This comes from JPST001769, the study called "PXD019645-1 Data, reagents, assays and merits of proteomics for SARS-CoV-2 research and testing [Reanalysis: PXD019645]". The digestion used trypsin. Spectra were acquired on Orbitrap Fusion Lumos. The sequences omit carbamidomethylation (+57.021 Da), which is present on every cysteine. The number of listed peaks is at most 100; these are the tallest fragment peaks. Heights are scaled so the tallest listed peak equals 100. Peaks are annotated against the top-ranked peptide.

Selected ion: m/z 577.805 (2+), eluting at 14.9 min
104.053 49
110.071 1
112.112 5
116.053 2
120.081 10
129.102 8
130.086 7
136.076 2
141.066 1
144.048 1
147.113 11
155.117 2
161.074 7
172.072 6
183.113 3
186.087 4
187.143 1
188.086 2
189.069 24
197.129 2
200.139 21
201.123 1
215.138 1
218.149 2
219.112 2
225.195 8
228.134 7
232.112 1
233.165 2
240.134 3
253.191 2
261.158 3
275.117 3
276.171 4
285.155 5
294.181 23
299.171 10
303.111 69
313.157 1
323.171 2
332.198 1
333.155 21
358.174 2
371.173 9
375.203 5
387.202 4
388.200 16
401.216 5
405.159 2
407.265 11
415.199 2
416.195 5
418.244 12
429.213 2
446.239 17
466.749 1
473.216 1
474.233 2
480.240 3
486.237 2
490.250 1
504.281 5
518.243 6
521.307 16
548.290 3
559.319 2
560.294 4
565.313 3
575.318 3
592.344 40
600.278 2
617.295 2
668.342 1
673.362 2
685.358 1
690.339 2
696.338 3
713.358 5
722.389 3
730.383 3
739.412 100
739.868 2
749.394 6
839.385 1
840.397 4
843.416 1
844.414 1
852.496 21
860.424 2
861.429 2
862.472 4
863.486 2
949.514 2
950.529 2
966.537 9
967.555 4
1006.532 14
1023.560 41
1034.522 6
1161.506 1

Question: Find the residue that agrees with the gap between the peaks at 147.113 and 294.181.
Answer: Gap of 147.068 observed, consistent with residue mass 147.068 for phenylalanine (F).

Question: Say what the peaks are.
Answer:
- y1, 147.113
- y2, 294.181
- y3, 407.265
- y4, 521.307
- y5, 592.344
- y6, 739.412
- y7, 852.496
- y8, 966.537
- y9, 1023.560
- b2, 189.069
- b3, 303.111
- b4, 416.195
- b8, 861.429
- y1-H2O, 129.102
- y1-NH3, 130.086
- y2-H2O, 276.171
- y4-NH3, 504.281
- y5-NH3, 575.318
- y6-NH3, 722.389
- y8-NH3, 949.514
- y9-NH3, 1006.532
- b8-H2O, 843.416
- a2, 161.074
- a3, 275.117
- a4, 388.200
- int GN, 172.072
- int AN, 186.087
- int NI-CO, 200.139
- int FA, 219.112
- int NI, 228.134
- int IF-CO, 233.165
- int IF, 261.158
- int GNI, 285.155
- int ANL, 299.171
- int IFA, 332.198
- int FAN, 333.155
- int NIF, 375.203
- int NIFA, 446.239
- immonium M, 104.053
- immonium F, 120.081

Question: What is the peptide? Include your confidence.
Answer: MGNIFANLFK [99%]

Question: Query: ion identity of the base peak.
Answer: What appears at m/z 739.412 is y6, namely the last 6 residues (FANLFK), charge 1+.

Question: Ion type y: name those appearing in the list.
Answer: y1, y2, y3, y4, y5, y6, y7, y8 and y9.

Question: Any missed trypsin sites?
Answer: There are none.